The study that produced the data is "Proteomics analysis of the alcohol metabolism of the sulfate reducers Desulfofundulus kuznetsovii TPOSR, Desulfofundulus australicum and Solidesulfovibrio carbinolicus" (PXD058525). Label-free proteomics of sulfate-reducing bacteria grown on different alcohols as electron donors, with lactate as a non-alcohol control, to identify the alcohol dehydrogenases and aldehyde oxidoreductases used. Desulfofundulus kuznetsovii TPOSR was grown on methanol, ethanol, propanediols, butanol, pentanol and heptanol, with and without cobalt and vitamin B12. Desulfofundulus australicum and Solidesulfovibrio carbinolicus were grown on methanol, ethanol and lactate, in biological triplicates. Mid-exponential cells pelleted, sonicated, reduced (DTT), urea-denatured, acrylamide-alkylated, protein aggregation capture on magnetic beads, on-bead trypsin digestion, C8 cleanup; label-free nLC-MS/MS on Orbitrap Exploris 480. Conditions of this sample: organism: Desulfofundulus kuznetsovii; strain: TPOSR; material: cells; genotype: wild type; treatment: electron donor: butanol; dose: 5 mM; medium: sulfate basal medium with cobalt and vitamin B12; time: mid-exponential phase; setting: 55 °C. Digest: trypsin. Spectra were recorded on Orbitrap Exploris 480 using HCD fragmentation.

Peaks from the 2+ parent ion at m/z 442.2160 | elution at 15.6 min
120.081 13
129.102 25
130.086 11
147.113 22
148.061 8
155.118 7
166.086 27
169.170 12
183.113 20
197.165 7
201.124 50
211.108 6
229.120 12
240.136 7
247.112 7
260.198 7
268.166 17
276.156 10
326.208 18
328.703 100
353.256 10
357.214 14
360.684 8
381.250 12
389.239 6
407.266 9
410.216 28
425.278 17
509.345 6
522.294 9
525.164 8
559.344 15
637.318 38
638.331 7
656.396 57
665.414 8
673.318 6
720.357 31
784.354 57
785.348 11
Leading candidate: VM[Oxidation]DDFLK
Assignment confidence: very strong, 99%
PTMs: oxidation on M2 | Precursor mass error: +2.0 ppm | Share of listed intensity explained: 39% | Protein match: Uncharacterized protein (SAMN02745219_03056, A0A1M6L4V5) | Peptide ends: one end was not made by the enzyme | Stretches of unproven order: none
Peak identities:
* 147.113 = y1 +K
* 260.198 = y2 +L
* 407.266 = y3 +F
* 522.294 = y4 +D
* 637.318 = y5 +D
* 784.354 = y6 +M[Oxidation]
* 247.112 = b2 +VM[Oxidation]
* 129.102 = y1-18
* 130.086 = y1-17
* 720.357 = y6-64
* 183.113 = b2-64
* 673.318 = b6-64
* 410.216 = precursor-64^2
* 525.164 = internal M[Oxidation]DDF
* 120.081 = F immonium